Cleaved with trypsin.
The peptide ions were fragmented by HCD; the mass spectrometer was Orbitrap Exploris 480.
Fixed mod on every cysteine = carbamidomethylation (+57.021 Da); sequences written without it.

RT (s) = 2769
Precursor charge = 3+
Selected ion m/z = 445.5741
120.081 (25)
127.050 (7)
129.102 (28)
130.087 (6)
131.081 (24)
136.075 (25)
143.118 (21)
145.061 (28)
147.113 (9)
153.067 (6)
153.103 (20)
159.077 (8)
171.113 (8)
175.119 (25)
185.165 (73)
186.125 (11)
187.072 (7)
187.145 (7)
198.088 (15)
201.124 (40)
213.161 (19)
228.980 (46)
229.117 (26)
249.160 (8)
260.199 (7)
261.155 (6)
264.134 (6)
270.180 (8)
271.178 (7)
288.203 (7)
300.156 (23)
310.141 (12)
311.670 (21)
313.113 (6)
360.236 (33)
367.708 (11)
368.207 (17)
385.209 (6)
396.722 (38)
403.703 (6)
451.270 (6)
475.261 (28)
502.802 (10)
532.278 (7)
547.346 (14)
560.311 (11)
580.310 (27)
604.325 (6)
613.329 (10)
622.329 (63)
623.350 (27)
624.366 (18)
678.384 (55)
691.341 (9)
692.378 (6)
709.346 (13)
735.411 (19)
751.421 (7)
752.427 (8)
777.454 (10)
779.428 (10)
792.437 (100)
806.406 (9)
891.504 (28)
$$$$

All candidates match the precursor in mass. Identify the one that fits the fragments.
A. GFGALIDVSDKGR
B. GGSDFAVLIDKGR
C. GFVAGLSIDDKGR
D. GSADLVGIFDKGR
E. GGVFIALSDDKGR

(D)
For the b and y ions, the match counts are 3 for A, 3 for B, 3 for C, 13 for D and 3 for E.

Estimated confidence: 99%
Ions assigned: F immonium 120.081, b2-H2O 127.050, b2 145.061, y1 175.119, b3-H2O 198.088, int LVG 270.180, int ADL 300.156, y5++ 311.670, b4-H2O 313.113, y3 360.236, y6++ 368.207, int DLVG 385.209, y7++ 396.722, y4 475.261, y9++ 502.802, y10++ 560.311, y5-H2O 604.325, y5 622.329, y6 735.411, y7 792.437, y8 891.504